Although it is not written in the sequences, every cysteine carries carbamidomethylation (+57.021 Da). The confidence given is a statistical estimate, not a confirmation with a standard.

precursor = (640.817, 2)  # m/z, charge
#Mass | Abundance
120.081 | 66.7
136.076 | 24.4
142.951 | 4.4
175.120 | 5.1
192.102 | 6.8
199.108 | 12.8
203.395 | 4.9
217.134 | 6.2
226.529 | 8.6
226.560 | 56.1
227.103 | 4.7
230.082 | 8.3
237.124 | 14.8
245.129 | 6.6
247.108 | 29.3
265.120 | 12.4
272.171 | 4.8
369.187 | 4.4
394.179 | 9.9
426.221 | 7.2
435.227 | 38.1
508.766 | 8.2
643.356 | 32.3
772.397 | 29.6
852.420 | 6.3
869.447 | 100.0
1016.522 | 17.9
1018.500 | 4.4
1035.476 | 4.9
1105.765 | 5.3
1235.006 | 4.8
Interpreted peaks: y(1) +R (175.12), y(2) +P (272.17), y(6) (643.36), y(7) +E (772.40), y(8) +P (869.45), y(8)(2+) (435.23), y(9) +F (1016.52), y(9)(2+) (508.77), b(2) +YT (265.12), y(3)-17 (369.19), y(8)-17 (852.42), y(8)-18(2+) (426.22), b(2)-18 (247.11), b(3)-18 (394.18), a(2) (237.12), int(PE-28) (199.11), int(FP-28) (217.13), int(PE) (227.10), int(FP) (245.13), immonium F (120.08), immonium Y (136.08)
Best hit: YTFPEGTVNPR (confidence 0.99)
Modifications: none
Explained intensity: 80%
Bond coverage: 6 of 10
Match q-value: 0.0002

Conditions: The sample comes from Fomitopsis pinicola. The peptides result from digestion with trypsin. MS used: Orbitrap Exploris 480.